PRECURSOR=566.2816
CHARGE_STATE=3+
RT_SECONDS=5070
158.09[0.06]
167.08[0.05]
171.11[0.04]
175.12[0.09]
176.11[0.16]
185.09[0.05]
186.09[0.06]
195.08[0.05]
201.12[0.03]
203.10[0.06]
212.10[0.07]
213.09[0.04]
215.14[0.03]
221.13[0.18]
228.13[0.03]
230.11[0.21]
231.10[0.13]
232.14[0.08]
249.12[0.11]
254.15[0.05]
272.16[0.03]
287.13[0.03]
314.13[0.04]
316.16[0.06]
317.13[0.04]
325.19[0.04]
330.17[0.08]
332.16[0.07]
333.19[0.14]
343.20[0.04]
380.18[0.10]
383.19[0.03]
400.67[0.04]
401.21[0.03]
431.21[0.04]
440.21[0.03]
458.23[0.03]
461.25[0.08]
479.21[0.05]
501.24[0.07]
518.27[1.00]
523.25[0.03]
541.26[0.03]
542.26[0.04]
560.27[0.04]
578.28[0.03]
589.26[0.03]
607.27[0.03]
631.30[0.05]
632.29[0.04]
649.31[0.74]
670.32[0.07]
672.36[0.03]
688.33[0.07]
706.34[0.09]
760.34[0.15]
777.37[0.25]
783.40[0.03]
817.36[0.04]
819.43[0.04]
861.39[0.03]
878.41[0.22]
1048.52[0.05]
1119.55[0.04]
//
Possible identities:
1) FTTEVAGITQMGQTGR (prob. 0.99)
Monoisotopic mass: 1695.8250 Da
Share of listed intensity explained: 85%
Cleavages seen: 13 of 15
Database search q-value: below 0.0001
Protein's organism: Ruegeria pomeroyi
Neutral mass: 1695.823 Da
Marked peaks:
* 158.09 = y1-NH3
* 171.11 = int VA
* 175.12 = y1
* 185.09 = int TT-H2O
* 186.09 = int GQ
* 203.10 = int TT
* 212.10 = int TQ-H2O
* 213.09 = int TE-H2O
* 215.14 = int IT
* 221.13 = a2
* 228.13 = int VAG
* 230.11 = int TQ
* 231.10 = int TE
* 232.14 = y2
* 249.12 = b2
* 254.15 = int GIT-H2O
* 272.16 = int GIT
* 287.13 = int GQT
* 316.16 = y3-NH3
* 317.13 = int QMG
* 330.17 = int TEV
* 332.16 = b3-H2O
* 333.19 = y3
* 343.20 = int ITQ
* 380.18 = y7-H2O^2
* 431.21 = int TTEV
* 461.25 = y4
* 479.21 = b4
* 501.24 = y5-NH3
* 518.27 = y5
* 560.27 = y11^2
* 578.28 = b5
* 631.30 = b6-H2O
* 632.29 = y6-NH3
* 649.31 = b6
* 688.33 = b7-H2O
* 706.34 = b7
* 760.34 = y7-NH3
* 777.37 = y7
* 819.43 = b8
* 861.39 = y8-NH3
* 878.41 = y8
* 1048.52 = b10
* 1119.55 = y11

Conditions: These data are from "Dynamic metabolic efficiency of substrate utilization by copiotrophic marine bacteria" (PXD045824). Organisms in this study: Alteromonas macleodii and Ruegeria pomeroyi DSS-3. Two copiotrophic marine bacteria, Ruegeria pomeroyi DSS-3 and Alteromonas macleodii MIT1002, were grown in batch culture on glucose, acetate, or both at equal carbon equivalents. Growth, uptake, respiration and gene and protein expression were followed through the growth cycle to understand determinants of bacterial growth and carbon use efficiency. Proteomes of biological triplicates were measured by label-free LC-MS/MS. Experimental condition: strain: DSS-3; material: cells; medium: acetate. Protein cleavage by trypsin. Instrument = Orbitrap Fusion.